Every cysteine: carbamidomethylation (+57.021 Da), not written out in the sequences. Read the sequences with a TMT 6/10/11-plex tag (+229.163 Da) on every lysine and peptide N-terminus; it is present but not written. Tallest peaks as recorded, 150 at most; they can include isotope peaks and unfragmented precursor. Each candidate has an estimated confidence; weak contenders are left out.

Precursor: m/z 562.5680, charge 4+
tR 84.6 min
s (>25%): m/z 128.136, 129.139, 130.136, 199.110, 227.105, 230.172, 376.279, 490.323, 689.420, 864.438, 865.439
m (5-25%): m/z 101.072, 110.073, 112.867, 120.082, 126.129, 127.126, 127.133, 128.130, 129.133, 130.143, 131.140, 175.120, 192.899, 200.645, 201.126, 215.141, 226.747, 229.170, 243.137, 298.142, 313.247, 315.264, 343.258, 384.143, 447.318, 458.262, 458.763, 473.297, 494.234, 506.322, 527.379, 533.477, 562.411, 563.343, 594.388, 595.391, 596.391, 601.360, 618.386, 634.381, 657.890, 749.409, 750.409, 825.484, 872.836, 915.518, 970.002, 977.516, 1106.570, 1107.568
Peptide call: IYGADDIELLPEAQNK, near certain
Chemical formula: C95[13C]8H165N21[15N]2O32
Error: +10.2 ppm
Share of listed intensity explained: 76%
Bond coverage: 12 of 15
Protein: C-1-tetrahydrofolate synthase, cytoplasmic (Mthfd1, Q922D8)
Fragment matches: immonium Q (101.072), tag reporter (126.129), tag reporter (127.126), tag reporter (127.133), tag reporter (128.130), tag reporter (128.136), tag reporter (129.133), tag reporter (129.139), tag reporter (130.136), tag reporter (130.143), tag reporter (131.140), PE-CO internal (199.110), IE-CO internal (215.141), PE internal (227.105), cleaved tag (230.172), IE internal (243.137), PEA internal (298.142), a1 (315.264), b1 (343.258), y1 (376.279), y6++ (458.262), y6++ isotope (458.763), y2-NH3 (473.297), y2 (490.323), b2 (506.322), y3-NH3 (601.360), y3 (618.386), b4 (634.381), y4 (689.420), b5 (749.409), b5 isotope (750.409), b6 (864.438), b6 isotope (865.439), y6 (915.518), b7 (977.516), b8 (1106.570), b8 isotope (1107.568)

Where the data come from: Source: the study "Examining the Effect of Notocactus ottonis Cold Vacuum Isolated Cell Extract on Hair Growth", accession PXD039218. Sample details: organism: Mus musculus; material: skin; treatment: vehicle (propylene glycol, ethanol, water); time: 1 week; fraction: 4. Proteolysis was carried out with trypsin. The measurements used Q Exactive as the mass spectrometer and HCD for fragmentation.